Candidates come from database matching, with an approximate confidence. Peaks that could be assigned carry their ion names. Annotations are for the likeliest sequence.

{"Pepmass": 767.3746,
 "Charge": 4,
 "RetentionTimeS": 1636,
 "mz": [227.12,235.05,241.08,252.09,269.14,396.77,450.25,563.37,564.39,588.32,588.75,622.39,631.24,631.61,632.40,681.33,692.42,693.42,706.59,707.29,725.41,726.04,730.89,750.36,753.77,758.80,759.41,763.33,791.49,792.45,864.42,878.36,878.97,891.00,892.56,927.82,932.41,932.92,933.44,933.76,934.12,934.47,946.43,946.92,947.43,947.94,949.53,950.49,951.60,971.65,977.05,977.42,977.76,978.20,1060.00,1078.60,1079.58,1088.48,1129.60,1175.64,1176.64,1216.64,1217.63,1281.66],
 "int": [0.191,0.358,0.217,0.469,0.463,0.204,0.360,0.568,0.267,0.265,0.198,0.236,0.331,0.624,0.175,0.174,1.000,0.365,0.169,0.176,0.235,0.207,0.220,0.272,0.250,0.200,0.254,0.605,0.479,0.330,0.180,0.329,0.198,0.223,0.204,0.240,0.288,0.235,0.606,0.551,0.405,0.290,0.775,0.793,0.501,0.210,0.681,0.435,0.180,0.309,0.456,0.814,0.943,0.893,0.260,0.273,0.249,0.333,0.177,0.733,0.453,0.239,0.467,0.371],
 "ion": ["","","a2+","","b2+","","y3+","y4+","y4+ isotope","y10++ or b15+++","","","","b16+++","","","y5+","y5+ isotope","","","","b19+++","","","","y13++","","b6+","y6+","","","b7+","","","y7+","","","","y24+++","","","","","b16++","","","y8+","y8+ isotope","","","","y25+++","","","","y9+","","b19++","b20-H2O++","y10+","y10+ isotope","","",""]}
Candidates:
* HMEMYADRESRGSVLEPEGTVEIKFR 99%
PTMs: none; Mass error: -0.2 ppm; Matched intensity: 47%; Backbone bonds with an ion: 13 of 25; Order not fixed by the main ion series: E3-A6, R8-S13, V14-E16, K24-R26

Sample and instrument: The sample originates from Homo sapiens. The sample: strain: HEK293A; material: cells; genotype: co-transfected NTD-RRP1B and CTD-PP1g split TurboID; treatment: biotin labeling; time: 4 h biotin labeling; extract: streptavidin affinity purification, on-bead digestion. The sample was digested using trypsin. The peptide ions were fragmented by HCD; the mass spectrometer was LTQ Orbitrap. Fragments were measured at unit resolution, so match them within 0.5 m/z.